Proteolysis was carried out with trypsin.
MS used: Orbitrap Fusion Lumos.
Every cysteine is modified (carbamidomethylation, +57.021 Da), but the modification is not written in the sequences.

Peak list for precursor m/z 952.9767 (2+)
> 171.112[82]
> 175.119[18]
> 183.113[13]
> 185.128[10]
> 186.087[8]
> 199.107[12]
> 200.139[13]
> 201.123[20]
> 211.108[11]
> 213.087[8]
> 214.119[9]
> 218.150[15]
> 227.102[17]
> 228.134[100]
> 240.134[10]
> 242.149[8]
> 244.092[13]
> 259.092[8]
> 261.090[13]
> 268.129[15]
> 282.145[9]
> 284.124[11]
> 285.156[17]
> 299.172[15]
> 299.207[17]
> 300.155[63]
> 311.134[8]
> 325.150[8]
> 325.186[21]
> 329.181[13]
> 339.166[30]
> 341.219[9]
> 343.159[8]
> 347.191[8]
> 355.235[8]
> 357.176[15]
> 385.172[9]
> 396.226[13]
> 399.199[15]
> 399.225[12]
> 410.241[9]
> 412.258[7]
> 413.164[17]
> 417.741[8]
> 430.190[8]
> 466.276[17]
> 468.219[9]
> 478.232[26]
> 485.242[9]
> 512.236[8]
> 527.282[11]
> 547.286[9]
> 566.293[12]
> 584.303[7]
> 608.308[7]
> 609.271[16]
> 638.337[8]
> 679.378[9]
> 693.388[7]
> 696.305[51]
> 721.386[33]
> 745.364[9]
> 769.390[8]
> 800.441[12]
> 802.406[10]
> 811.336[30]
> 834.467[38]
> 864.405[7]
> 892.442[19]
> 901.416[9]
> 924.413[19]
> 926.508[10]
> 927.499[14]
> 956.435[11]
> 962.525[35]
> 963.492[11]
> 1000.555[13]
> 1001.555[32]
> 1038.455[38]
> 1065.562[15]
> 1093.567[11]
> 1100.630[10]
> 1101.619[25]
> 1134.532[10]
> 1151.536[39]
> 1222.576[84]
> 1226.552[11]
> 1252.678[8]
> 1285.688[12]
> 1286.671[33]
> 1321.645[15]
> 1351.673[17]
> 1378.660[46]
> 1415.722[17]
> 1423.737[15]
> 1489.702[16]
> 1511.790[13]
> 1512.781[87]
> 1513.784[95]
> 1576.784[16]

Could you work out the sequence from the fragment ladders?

Precursor (2+) at m/z 952.9767: neutral mass 1903.939 Da.

The y ions, taken from the C-terminus, build up from water plus a proton (19.018):
y2 218.150: +199.132 = a gap consistent with A + K
y3 347.191: +129.041 = E
y4 478.232: +131.041 = M
y5 609.271: +131.039 = M
y6 696.305: +87.034 = S
y7 811.336: +115.031 = D
y8 924.413: +113.077 = L/I
y9 1038.455: +114.042 = N
y10 1151.536: +113.081 = L/I
y11 1222.576: +71.040 = A
y12 1321.645: +99.069 = V
y13 1378.660: +57.015 = G
Intact peptide (MH+) less the final y ion: 526.29 = an open gap

The b-ion series, read from the N-terminus, with a start of 1.007 (one proton):
b2 171.112: +170.105 = a gap consistent with A + V, or G + L/I
b3 300.155: +129.043 = E
b4 399.225: +99.070 = V
b5 527.282: +128.057 = Q
b6 584.303: +57.021 = G

What the steps support is <gap 170.105>EVQGVALNLDSMME<gap 199.132>; they leave the rest open. Leu and Ile weigh the same, so both are written L.

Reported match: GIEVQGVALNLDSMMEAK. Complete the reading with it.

GI accounts for the 170.105 gap (calc. 170.106).
AK accounts for the 199.132 gap (calc. 199.132).
Whole peptide: calculated 1903.938 Da, measured 1903.939.

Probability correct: 99%
Peak identities:
- 171.112: b2+
- 200.139: y2-H2O+
- 201.123: y2-NH3+
- 218.150: y2+
- 228.134: internal GVA
- 282.145: b3-H2O+
- 285.156: internal VQG
- 299.172: internal ALN
- 300.155: b3+
- 329.181: y3-H2O+
- 339.166: internal EVQ-H2O
- 341.219: internal LNL
- 343.159: internal NLD
- 347.191: y3+
- 357.176: internal EVQ
- 399.225: b4+
- 412.258: internal ALNL
- 430.190: internal NLDS
- 478.232: y4+
- 527.282: b5+
- 566.293: b6-H2O+
- 584.303: b6+
- 609.271: y5+
- 696.305: y6+
- 811.336: y7+
- 924.413: y8+
- 1038.455: y9+
- 1151.536: y10+
- 1222.576: y11+
- 1321.645: y12+
- 1378.660: y13+
- 1489.702: y14-NH3+